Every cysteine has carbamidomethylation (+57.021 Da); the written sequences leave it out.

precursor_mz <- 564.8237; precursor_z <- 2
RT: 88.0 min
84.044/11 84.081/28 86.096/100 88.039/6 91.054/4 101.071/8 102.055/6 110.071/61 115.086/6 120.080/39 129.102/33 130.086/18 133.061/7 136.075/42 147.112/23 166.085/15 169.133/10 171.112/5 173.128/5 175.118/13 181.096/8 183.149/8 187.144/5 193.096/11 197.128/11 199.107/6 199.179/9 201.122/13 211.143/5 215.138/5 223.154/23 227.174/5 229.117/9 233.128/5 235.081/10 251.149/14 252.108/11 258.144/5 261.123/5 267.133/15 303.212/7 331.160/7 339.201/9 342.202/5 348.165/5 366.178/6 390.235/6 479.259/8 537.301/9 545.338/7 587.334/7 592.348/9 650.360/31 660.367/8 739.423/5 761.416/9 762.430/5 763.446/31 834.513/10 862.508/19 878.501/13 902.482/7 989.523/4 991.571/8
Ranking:
* HLDLIFGSVK (confidence 0.99)
Mods: none
Formula: C53H85N13O14
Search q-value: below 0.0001
From protein: Maestro heat-like repeat-containing protein family member 1 (MEDL_47066, A0A8S3TT56)
Protein positions: 638-647
Observed mass: 1127.633 Da
Order not shown by the fragments: G7-V9
Fragment assignments:
86.096: imm L/I
110.071: imm H
120.080: imm F
129.102: y1-H2O
84.081: imm K-NH3
223.154: a2
147.112: y1
130.086: y1-NH3
251.149: b2
201.122: int. LD-CO
878.501: y8
537.301: y5
592.348: b5
229.117: int. LD
199.179: int. LI-CO
991.571: y9
479.259: b4
390.235: y4
366.178: b3
88.039: imm D
227.174: int. LI
739.423: b6
348.165: b3-H2O
342.202: int. LDL

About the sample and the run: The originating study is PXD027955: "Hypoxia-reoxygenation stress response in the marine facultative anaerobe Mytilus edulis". Sample from Mytilus edulis. Sample conditions: material: digestive gland mitochondria; extract: phosphoprotein enrichment; treatment: normoxic control. Digestion of the proteins employed trypsin. Run on Q Exactive.